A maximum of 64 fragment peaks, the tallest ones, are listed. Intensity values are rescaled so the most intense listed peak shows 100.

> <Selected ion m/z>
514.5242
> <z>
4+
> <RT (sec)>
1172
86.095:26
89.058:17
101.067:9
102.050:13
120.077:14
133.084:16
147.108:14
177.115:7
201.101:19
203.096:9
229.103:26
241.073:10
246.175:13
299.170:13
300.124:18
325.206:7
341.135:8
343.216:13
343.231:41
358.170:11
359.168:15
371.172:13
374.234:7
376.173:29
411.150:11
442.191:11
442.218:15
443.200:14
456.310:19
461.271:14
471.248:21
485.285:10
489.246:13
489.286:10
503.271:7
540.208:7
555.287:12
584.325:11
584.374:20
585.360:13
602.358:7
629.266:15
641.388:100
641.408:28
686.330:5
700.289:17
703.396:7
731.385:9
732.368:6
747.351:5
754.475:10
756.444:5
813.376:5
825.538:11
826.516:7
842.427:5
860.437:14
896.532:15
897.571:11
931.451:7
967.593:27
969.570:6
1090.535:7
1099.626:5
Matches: {"EVFLIEEPMAAAIGAGLPVK": 0.90}
Theoretical neutral mass: 2054.1122 Da | Precursor error: -21.6 ppm | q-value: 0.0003 | Neutral mass: 2054.068 Da
Explained peaks:
- immonium L/I, 86.095
- internal IGAG, 299.170
- y3, 343.231
- b3-H2O, 358.170
- internal PMAA, 371.172
- y4, 456.310
- y6, 584.374
- b5, 602.358
- y7, 641.408
- a6, 703.396
- b6, 731.385
- y8, 754.475
- b7-H2O, 842.427
- b7, 860.437
- y11, 967.593

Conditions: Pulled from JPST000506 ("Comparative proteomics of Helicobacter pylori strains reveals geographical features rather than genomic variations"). Recorded for this sample: organism: Helicobacter pylori. The proteins had been digested by trypsin.